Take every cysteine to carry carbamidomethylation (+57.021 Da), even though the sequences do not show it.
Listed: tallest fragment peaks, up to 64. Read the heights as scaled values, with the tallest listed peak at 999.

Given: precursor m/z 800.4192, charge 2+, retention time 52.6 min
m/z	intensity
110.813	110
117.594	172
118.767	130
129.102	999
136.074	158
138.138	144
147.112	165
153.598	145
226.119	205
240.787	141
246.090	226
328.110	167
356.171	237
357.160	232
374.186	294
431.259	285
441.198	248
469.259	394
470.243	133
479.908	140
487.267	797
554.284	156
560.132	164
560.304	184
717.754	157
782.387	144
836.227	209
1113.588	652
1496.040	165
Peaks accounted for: y1 147.11, y4 431.26, y5 560.30, y10 1113.59, b2 246.09, b3 374.19, b4 487.27, y1-H2O 129.10, b3-H2O 356.17, b3-NH3 357.16, b4-H2O 469.26, b4-NH3 470.24, int(LPDD) 441.20, int(PDDII) 554.28
Top candidate: MNKLPDDIIEVGQK - 90%
Mods: none
Matched intensity: 68%
Backbone bonds with an ion: 6 of 13
Taxon: Nitrospira moscoviensis
Neutral mass: 1598.824 Da

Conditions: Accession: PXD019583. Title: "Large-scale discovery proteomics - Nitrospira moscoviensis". The sample was taken from Nitrospira moscoviensis. Experimental condition: run type: fraction series; strain: M-1; genome: NZ_CP011801.1; material: cells; medium: NOB mineral salts medium with nitrite; setting: membrane bioreactor, steady state; extract: soluble protein fraction, high pH reversed-phase fractionated; fraction: high pH fraction 4. Protease for the digest: trypsin. Data were collected on Q Exactive.